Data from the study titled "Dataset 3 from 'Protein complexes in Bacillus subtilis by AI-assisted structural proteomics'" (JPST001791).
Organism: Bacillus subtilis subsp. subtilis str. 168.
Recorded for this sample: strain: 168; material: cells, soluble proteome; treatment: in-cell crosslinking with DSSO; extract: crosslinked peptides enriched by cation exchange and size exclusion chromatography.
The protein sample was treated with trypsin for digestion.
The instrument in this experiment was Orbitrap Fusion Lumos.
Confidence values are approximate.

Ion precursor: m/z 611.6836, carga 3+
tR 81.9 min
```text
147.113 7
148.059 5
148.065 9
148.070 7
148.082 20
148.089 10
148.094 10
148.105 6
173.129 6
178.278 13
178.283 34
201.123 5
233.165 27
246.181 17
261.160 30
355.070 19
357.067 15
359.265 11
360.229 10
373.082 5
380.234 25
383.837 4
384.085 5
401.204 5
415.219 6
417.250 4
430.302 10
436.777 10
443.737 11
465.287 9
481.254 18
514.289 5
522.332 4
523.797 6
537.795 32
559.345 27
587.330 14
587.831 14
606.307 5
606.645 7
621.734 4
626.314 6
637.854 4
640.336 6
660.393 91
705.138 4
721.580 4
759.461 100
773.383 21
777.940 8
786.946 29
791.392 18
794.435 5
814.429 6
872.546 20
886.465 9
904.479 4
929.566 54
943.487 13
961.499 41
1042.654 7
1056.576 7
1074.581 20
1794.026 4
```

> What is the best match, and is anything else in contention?
LFVGSEGTLGIVTEAIVK
Est. probability: 99%

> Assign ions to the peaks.
y7 759.461, y6 660.393, y9 929.566, b10 961.499, b2 261.160, y16^2 786.946, y5 559.345, a2 233.165, y7^2 380.234, b8-H2O 773.383, b11 1074.581, y8 872.546, b8 791.392, y2 246.181, b10-H2O 943.487, y3 359.265, y4 430.302, y8^2 436.777, b3 360.229, y9^2 465.287, b9-H2O 886.465, y16-H2O^2 777.940, y1 147.113, y10 1042.654, b11-H2O 1056.576, int. VT-CO 173.129, int. TEAI 415.219, int. EGTL 401.204, int. VT 201.123, b9 904.479, b4 417.250

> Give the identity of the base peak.
The peak at m/z 759.461 is the ion y7, which here means the last 7 residues (VTEAIVK), charge 1+.

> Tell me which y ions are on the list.
y1, y2, y3, y4, y5, y6, y7, y8, y9, y10 and y16.

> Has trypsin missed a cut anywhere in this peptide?
No missed sites.